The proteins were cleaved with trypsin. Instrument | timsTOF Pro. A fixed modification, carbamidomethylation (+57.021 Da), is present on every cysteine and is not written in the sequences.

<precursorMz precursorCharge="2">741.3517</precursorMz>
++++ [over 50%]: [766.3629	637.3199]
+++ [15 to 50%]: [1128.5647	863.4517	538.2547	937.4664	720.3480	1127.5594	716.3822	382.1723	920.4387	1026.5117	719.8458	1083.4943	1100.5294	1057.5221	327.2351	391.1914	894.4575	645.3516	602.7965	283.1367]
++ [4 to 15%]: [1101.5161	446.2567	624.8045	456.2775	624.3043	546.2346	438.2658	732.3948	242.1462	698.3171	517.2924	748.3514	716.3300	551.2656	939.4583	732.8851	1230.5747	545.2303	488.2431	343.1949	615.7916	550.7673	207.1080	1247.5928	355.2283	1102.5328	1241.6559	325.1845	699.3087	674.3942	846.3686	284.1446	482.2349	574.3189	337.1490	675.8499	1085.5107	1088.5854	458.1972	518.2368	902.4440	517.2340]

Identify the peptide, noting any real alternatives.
{"SFFYK(carb)EVFESR": "90%"}

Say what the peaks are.
766.3629,y6+
637.3199,y5+
538.2547,y4+
937.4664,y7+
382.1723,b3+
920.4387,y7-NH3+
1083.4943,y8-NH3+
1100.5294,y8+
391.1914,y3+
624.8045,y9++ isotope
624.3043,y9++
698.3171,b5-H2O+
748.3514,y6-H2O+
716.3300,b5+
551.2656,y8++ isotope
1230.5747,y9-NH3+
545.2303,b4+
615.7916,y9-NH3++
550.7673,y8++
207.1080,a2+
1247.5928,y9+
699.3087,b5-NH3+
482.2349,int(FYK(carb))

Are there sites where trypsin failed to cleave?
It has none.

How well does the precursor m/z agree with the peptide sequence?
Computed m/z 741.3566, giving -6.6 ppm error.

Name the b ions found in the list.
b3, b4 and b5.